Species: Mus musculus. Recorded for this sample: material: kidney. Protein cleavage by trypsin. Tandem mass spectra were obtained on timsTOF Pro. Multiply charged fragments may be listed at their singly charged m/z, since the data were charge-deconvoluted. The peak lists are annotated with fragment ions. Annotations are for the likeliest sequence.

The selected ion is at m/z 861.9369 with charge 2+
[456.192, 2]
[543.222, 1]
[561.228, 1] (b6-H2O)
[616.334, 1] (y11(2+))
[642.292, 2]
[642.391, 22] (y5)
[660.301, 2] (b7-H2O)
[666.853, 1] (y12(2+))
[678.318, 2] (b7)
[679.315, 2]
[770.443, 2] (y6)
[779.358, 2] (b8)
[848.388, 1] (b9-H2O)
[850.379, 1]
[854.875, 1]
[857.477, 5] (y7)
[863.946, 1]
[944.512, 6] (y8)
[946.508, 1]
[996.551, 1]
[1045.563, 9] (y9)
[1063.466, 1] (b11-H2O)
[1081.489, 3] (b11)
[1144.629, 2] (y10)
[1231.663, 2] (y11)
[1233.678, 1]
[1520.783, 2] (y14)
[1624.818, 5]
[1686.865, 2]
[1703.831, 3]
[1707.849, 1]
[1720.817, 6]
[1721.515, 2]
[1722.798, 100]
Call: AMSTTSVTSSQPGK[+72.0211]LR (0.80) / something unlisted (0.20)